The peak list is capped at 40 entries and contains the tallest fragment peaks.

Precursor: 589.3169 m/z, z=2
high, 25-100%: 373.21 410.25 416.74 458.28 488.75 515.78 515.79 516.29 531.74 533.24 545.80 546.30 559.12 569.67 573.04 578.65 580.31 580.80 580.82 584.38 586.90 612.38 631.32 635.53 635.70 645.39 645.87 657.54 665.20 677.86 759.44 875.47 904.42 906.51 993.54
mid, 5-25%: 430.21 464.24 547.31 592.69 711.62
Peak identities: y(6) (645.39), y(7) (759.44), y(8) (906.51), y(9) (993.54), y(10)^2+ (545.80), b(5) (533.24), b(10)^2+ (515.79), y(9)-NH3^2+ (488.75), precursor-H2O^2+ (580.31), precursor-NH3^2+ (580.80), b(10)^2+ M+1 (516.29), y(10)^2+ M+1 (546.30)
Peptide call: SPSFNGKKALE, 99%
Modified residues: none
Chemical formula: C52H84N14O17
Matched intensity: 42%
From protein: Medium-chain acyl-CoA ligase ACSF2, mitochondrial (Acsf2, Q8VCW8)
Location: 333-343
Species: Mus musculus
Neutral mass: 1176.619 Da

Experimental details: The biological material was derived from Mus musculus. Recorded for this sample: material: liver; extract: endogenous peptide extract. Peptides analyzed as is, no protease digest. Run on timsTOF HT.